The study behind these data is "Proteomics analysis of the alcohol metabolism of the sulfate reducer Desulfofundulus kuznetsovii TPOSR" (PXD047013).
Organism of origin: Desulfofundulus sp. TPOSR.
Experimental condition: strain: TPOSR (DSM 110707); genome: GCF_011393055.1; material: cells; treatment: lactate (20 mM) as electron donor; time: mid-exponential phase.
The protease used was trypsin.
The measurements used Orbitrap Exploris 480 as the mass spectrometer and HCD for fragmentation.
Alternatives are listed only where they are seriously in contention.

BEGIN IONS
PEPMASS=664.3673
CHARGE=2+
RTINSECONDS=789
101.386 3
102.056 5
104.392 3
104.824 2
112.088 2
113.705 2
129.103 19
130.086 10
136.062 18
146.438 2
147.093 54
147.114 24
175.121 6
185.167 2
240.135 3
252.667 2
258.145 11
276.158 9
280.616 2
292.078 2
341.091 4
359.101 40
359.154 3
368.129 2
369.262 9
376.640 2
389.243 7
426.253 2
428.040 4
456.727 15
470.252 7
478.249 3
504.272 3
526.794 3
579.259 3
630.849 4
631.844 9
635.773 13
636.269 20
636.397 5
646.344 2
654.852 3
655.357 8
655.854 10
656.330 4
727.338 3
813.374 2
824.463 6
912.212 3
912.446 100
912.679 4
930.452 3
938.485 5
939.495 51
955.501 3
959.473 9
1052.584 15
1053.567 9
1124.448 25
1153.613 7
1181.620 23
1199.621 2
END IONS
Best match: VIRPATGEDLEK
Confidence in the match: 90%
Elemental formula: C57H98N16O20
Peak assignments:
147.114: y1
276.158: y2
389.243: y3
504.272: y4
959.473: y9
369.262: b3
824.463: b8
939.495: b9
470.252: b9^2+
1052.584: b10
526.794: b10^2+
1181.620: b11
129.103: y1-H2O
130.086: y1-NH3
258.145: y2-H2O
185.167: a2
655.357: precursor-H2O^2+
655.854: precursor-NH3^2+
102.056: E immonium
112.088: R-NH3 immonium